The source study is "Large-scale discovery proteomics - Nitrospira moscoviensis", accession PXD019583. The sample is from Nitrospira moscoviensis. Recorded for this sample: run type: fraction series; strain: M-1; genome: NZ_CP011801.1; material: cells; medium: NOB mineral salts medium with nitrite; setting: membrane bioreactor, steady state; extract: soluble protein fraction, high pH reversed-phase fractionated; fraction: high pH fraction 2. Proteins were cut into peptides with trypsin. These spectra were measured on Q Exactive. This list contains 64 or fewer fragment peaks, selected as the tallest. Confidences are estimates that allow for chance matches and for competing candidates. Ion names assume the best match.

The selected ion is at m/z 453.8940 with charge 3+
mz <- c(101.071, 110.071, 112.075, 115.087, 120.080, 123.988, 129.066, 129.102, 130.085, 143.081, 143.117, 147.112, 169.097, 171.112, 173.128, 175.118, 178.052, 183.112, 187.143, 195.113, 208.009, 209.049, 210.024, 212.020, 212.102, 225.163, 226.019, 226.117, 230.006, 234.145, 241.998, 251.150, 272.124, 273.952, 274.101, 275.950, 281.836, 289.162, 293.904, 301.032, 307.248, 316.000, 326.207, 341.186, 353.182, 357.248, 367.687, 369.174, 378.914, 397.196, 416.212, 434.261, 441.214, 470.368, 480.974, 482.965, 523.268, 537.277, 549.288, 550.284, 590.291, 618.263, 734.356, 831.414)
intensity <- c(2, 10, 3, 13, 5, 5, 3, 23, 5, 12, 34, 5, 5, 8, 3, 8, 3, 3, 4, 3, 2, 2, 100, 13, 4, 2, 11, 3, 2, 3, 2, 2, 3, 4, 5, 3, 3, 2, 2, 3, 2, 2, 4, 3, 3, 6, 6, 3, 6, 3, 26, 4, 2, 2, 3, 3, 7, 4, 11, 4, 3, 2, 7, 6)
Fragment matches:
- 175.118: y1
- 289.162: y3
- 523.268: y5
- 734.356: y7
- 367.687: y7^2
- 831.414: y8
- 416.212: y8^2
- 143.081: b2
- 115.087: a2
- 274.101: internal ADS
- 110.071: immonium H
Shortlist:
  AAADSIPPNPHGGR: 65%
  another sequence or form: 35%
Precursor neutral mass: 1358.660 Da